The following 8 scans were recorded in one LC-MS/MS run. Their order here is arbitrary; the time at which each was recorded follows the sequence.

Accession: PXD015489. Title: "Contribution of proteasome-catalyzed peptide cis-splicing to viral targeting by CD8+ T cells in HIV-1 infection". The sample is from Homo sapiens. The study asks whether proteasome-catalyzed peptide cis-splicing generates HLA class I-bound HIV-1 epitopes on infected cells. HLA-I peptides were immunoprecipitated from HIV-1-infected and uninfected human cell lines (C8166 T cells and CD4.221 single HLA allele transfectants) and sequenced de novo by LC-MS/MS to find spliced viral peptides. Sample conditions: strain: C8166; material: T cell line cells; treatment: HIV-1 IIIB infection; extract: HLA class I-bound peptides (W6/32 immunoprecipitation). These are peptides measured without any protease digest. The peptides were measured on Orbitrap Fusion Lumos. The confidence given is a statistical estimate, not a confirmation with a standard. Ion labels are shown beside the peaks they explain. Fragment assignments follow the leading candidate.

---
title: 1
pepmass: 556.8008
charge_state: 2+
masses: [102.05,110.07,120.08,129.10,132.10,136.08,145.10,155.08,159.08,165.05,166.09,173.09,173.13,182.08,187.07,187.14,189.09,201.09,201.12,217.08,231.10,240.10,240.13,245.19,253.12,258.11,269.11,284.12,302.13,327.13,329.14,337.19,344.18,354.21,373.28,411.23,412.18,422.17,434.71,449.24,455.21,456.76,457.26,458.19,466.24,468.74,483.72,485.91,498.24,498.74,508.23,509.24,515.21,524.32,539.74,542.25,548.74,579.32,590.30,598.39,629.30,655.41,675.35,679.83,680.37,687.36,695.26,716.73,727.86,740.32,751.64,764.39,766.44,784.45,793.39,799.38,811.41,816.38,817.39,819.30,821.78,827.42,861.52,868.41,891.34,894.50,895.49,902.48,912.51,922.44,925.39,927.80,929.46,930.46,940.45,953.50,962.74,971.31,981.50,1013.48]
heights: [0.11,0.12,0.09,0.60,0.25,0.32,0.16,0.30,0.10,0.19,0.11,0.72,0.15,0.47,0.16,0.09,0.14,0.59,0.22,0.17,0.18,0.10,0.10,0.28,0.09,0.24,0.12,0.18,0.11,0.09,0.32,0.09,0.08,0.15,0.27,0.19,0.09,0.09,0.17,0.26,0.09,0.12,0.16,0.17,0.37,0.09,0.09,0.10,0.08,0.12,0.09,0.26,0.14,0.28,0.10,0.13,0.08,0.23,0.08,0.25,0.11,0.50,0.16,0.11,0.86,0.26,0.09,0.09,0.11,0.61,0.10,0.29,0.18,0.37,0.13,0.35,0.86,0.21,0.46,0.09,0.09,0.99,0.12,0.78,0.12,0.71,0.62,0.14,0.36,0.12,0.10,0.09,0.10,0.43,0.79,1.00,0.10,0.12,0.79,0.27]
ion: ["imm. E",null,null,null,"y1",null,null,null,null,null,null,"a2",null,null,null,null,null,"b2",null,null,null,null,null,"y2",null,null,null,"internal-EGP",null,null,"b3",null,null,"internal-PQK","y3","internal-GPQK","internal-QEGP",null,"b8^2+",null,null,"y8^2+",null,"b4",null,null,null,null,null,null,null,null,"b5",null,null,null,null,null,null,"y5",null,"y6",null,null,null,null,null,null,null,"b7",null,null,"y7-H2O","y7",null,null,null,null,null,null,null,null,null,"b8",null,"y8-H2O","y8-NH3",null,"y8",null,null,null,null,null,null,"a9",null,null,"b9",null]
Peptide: AEQEGPQKLI [99%]
Recorded at 36.0 min

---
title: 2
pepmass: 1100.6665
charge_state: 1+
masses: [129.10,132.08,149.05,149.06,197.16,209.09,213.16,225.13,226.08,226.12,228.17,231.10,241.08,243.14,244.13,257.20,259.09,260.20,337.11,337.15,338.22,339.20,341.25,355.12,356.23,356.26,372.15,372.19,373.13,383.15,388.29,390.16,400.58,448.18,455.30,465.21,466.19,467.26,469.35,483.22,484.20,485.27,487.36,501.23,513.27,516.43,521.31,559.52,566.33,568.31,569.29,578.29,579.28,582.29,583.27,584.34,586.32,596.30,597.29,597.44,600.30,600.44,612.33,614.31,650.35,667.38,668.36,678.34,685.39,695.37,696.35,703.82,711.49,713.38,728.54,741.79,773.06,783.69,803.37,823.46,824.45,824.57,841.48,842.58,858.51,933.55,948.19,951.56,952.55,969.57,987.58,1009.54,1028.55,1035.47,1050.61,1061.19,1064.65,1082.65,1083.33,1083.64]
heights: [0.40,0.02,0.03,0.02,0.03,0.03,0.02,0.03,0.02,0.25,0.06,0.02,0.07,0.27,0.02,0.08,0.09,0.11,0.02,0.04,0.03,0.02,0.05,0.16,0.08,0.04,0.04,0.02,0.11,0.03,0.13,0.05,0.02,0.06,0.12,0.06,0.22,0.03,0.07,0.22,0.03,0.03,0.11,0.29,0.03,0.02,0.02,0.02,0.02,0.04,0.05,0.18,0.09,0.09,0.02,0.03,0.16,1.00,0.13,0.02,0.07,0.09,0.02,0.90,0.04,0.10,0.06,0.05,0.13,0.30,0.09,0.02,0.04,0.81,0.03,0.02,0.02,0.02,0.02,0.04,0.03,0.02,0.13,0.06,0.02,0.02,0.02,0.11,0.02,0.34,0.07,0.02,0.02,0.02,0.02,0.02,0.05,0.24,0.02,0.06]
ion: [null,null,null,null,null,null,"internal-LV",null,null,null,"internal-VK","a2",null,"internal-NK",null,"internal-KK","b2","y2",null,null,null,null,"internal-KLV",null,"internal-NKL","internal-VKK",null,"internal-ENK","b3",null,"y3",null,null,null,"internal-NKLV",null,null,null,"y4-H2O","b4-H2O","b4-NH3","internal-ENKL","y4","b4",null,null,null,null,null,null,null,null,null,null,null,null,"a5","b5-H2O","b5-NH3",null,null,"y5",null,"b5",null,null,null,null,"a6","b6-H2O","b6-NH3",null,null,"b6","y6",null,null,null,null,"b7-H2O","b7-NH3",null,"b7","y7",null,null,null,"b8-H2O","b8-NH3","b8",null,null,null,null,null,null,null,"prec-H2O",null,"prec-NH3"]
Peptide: EENKLVKKI [99%]
Recorded at 25.4 min

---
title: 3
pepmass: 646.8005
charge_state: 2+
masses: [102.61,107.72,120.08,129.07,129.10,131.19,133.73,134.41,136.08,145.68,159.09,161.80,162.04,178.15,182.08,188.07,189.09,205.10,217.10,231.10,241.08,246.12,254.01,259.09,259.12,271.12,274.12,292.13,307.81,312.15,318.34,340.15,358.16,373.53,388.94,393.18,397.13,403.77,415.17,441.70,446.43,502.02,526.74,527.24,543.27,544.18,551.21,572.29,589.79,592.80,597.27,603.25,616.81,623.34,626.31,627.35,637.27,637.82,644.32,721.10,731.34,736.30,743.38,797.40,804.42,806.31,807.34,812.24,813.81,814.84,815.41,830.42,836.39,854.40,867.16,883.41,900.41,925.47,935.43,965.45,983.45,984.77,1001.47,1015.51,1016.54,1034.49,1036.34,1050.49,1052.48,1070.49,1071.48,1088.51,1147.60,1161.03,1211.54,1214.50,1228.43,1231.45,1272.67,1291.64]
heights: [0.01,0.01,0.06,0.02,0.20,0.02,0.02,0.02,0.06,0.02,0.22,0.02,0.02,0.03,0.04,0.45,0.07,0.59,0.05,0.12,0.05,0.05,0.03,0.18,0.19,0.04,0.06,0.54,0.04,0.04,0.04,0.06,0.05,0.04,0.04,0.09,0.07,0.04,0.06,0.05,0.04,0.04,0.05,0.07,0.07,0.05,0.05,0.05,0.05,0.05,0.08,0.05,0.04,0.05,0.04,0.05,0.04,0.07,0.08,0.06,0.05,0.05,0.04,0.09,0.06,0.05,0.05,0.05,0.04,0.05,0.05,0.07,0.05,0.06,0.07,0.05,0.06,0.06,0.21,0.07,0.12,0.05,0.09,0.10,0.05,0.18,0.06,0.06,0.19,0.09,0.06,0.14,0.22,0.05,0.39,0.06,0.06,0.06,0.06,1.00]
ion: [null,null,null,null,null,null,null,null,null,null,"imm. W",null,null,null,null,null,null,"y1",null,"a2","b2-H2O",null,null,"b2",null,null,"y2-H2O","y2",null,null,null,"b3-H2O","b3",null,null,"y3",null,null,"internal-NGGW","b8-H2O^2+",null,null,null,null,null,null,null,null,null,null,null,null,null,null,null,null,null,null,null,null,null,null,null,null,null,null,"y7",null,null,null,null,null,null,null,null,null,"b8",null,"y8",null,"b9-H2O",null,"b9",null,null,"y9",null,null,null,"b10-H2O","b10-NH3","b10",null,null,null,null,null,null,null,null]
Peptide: EEVKNGGWTSW [99%]
Recorded at 51.0 min

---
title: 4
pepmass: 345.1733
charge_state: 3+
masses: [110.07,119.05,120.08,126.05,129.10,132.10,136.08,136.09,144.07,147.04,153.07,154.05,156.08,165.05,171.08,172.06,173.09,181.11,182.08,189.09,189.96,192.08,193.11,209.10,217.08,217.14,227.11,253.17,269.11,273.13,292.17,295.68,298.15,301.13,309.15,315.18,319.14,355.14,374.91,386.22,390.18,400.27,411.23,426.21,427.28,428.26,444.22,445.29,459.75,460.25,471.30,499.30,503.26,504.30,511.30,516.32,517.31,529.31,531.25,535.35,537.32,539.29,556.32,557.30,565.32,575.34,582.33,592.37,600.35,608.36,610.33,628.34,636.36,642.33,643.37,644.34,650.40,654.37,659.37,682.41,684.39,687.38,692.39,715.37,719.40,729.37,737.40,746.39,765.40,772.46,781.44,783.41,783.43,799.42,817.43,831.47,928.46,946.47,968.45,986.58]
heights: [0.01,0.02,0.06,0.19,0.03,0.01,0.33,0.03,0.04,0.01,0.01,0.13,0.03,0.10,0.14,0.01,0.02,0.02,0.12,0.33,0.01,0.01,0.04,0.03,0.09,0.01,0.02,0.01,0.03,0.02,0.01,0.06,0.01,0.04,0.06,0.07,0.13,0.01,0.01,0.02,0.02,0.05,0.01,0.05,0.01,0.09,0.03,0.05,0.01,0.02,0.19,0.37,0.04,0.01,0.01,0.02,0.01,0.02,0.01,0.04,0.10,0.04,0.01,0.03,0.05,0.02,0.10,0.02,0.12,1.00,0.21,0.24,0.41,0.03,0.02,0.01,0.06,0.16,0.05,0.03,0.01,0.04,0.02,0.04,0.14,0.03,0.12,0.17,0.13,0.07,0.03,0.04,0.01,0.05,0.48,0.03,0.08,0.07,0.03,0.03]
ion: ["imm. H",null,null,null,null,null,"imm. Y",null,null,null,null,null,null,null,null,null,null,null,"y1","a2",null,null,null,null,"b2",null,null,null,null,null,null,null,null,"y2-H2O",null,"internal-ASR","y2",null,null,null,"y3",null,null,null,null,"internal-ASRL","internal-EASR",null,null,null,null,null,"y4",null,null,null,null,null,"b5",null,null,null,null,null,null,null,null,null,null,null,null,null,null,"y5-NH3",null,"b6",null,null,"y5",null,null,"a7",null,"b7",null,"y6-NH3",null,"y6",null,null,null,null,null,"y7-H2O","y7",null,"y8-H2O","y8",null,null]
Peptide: SEASRLAHY [99%]
Recorded at 26.7 min

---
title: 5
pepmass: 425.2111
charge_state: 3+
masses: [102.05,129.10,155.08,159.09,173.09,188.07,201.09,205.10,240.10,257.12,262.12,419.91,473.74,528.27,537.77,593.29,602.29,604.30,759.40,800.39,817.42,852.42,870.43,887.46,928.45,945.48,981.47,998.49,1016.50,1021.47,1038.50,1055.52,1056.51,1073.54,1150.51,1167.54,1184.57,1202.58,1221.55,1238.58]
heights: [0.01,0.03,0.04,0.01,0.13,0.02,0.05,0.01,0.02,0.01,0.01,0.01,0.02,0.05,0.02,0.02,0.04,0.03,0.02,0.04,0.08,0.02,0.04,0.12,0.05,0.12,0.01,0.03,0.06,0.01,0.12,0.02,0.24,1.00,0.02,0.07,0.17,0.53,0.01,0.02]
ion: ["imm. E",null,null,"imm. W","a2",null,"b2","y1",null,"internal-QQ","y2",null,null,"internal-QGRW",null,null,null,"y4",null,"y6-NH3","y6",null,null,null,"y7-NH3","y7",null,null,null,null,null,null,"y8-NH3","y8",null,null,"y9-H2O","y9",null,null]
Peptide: AEQQGRWRGW [99%]
Recorded at 32.5 min

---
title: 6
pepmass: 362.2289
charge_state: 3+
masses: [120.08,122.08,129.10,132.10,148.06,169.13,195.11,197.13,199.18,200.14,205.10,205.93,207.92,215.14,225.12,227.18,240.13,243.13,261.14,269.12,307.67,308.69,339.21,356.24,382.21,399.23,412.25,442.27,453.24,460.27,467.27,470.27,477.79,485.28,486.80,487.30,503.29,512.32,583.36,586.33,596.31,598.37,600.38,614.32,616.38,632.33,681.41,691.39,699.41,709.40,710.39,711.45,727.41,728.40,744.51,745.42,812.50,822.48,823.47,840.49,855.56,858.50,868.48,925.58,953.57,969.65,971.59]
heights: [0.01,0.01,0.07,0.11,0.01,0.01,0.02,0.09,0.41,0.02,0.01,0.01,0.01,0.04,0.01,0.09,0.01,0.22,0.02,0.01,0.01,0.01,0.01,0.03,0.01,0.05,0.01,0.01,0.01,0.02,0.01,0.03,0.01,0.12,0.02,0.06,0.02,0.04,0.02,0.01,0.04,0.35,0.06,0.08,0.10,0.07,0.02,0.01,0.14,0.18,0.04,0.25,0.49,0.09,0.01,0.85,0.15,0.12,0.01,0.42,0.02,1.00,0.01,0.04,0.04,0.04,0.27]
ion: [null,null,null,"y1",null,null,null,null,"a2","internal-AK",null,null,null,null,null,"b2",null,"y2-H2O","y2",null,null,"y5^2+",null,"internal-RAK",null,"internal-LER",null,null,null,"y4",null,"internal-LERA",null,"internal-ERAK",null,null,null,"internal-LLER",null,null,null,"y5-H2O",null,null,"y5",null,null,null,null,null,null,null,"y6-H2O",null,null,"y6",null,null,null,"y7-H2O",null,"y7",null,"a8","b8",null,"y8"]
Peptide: LLLERAKEL [99%]
Recorded at 39.9 min

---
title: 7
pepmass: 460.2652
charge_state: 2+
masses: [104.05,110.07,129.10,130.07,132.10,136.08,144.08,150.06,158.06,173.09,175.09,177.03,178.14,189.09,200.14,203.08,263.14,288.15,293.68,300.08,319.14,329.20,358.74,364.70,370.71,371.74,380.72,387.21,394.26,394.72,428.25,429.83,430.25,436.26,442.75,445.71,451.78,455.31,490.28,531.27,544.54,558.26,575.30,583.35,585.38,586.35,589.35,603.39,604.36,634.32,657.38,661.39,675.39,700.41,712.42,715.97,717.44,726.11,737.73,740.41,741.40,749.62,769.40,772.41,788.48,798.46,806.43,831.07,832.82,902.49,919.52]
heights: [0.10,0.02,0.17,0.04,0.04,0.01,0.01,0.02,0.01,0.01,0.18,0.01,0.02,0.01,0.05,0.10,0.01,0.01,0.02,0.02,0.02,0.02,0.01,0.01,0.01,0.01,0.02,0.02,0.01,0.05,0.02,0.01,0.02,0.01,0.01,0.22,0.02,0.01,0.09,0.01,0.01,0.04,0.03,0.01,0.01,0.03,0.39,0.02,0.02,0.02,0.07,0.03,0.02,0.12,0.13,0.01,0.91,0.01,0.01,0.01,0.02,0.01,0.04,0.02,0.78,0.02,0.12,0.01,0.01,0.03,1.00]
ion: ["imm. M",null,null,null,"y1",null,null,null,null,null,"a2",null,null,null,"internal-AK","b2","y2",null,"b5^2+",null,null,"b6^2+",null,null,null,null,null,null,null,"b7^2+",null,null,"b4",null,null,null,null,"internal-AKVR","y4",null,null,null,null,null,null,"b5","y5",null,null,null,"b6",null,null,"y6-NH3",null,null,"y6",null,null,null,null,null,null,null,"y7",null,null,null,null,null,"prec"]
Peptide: MAKVRAML [99%]
Recorded at 32.1 min

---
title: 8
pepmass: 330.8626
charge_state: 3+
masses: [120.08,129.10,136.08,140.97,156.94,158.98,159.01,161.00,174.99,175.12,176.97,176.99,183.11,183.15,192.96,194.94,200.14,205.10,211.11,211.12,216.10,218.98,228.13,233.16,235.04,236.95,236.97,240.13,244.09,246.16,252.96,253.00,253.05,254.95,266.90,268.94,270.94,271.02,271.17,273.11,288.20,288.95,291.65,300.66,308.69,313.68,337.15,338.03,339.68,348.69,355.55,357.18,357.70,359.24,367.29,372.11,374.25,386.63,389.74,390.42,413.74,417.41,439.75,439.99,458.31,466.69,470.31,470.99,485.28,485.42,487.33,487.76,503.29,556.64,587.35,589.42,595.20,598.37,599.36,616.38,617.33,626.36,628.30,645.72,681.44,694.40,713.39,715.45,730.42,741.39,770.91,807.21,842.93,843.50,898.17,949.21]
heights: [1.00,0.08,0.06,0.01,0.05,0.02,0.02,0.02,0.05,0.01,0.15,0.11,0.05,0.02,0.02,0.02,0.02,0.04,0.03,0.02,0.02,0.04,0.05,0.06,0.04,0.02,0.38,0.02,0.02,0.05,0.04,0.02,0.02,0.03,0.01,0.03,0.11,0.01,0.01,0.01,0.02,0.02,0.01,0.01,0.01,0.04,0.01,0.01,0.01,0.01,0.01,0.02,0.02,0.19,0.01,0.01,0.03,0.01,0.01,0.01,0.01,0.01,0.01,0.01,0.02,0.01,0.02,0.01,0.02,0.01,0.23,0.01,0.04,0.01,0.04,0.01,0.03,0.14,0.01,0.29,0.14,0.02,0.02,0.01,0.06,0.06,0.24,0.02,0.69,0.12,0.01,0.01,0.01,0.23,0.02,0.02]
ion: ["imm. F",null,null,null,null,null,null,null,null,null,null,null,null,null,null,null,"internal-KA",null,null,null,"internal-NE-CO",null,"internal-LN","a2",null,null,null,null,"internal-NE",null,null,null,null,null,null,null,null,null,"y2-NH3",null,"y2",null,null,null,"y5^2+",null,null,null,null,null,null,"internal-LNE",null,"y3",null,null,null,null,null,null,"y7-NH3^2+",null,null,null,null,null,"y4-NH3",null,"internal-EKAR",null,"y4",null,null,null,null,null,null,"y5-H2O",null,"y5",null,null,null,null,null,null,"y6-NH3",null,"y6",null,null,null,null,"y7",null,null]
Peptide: FLNEKARL [99%]
Recorded at 31.5 min